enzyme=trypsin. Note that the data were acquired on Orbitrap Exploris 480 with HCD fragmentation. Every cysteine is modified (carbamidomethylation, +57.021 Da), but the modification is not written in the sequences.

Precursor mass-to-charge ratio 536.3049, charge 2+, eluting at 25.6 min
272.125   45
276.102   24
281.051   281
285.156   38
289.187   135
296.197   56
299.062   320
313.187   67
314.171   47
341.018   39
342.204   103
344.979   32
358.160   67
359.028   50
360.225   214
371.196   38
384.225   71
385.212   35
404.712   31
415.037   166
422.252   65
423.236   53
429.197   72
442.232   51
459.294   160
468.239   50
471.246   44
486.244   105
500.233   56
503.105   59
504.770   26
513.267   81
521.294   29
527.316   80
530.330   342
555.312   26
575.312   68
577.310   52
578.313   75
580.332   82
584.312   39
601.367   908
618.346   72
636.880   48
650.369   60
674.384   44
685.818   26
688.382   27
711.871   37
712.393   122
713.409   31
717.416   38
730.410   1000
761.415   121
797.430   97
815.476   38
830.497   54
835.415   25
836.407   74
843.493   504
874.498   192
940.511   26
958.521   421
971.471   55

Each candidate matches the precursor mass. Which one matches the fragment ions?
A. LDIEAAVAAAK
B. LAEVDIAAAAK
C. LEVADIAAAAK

(A)

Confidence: 99%
Peak identities: 272.13 -> internal-EAA; 289.19 -> y3; 313.19 -> internal-AAVA; 314.17 -> internal-IEA; 342.20 -> b3; 358.16 -> internal-DIE; 360.23 -> y4; 371.20 -> internal-EAAV; 385.21 -> internal-IEAA; 422.25 -> y9(2+); 429.20 -> internal-DIEA; 459.29 -> y5; 471.25 -> b4; 530.33 -> y6; 601.37 -> y7; 712.39 -> b7; 730.41 -> y8; 843.49 -> y9; 940.51 -> y10-18; 958.52 -> y10